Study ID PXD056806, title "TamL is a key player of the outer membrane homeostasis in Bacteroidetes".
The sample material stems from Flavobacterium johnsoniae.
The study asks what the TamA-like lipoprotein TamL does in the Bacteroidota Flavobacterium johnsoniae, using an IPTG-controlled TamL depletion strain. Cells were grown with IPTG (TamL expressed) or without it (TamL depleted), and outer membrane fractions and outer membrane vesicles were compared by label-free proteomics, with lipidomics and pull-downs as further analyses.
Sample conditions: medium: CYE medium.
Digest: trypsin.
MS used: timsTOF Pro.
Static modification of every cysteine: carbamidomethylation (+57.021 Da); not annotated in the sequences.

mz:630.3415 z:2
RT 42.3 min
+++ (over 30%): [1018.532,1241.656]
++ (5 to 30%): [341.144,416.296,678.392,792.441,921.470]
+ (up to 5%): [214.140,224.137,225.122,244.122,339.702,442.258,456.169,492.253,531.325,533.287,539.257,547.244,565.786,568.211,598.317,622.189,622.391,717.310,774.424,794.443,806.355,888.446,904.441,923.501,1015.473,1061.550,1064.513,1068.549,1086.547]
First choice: QLPENFDLKR (prob. 99%)
Modified residues: none | Theoretical neutral mass: 1258.6670 Da | Share of listed intensity explained: 65% | Bonds covered: 6 of 9 | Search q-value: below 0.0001 | Observed mass: 1258.668 Da | Order taken from the database: Q1-L2, L8-R10
Explained peaks: 1018.532 is y8 | 678.392 is y5 | 792.441 is y6 | 341.144 is int. PEN | 921.470 is y7 | 416.296 is y3 | 904.441 is y7-NH3 | 339.702 is y5²⁺ | 1068.549 is b9-NH3 | 224.137 is b2-H2O | 225.122 is b2-NH3 | 531.325 is y4 | 774.424 is y6-H2O